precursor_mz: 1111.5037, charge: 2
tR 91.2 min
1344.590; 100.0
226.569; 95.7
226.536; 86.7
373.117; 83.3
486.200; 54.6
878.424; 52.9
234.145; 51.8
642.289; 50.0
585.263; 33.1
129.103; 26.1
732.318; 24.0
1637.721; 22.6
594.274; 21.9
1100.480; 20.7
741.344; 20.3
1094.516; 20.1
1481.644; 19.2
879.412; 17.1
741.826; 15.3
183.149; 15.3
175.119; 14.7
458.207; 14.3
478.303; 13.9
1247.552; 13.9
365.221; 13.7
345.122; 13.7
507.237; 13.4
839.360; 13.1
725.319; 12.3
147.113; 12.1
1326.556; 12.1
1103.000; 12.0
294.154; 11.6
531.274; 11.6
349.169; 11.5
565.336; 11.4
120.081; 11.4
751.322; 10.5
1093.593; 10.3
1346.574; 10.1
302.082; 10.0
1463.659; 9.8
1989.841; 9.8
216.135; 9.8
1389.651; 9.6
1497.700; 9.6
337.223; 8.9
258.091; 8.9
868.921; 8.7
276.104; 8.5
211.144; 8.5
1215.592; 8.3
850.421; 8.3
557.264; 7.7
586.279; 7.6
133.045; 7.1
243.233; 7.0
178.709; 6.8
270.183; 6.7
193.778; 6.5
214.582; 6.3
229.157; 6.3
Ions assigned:
  1344.590 y13
  373.117 b4
  486.200 b5
  878.424 b9
  234.145 y2
  642.289 b7
  585.263 b6
  129.103 y1-H2O
  732.318 y14-H2O(2+)
  1637.721 y16
  594.274 y6
  1100.480 y11
  1481.644 y14
  458.207 a5
  1247.552 y12
  345.122 a4
  507.237 y5
  839.360 y8
  725.319 y7
  147.113 y1
  1326.556 y13-H2O
  1103.000 p-NH3(2+)
  294.154 int. GVH
  349.169 y3
  120.081 imm. F
  302.082 b3
  1463.659 y14-H2O
  216.135 y2-H2O
  1497.700 b15
  868.921 y17(2+)
  850.421 a9
  270.183 int. LVG
ID: C[Pyro-carbamidomethyl]TGALVGVHPFGGFNMSGTDSK
P(correct): 0.70
Measured neutral mass: 2220.993 Da

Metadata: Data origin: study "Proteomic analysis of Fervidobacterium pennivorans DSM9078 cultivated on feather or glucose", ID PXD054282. Sample source (organism): Fervidobacterium pennivorans DSM 9078. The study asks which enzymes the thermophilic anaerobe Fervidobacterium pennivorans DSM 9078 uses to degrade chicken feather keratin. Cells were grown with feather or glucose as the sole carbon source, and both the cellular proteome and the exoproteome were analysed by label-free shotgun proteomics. Sample conditions: strain: DSM 9078; genome: CP003260. Peptides were generated by digestion with trypsin. Analysis was carried out on Orbitrap Exploris 480.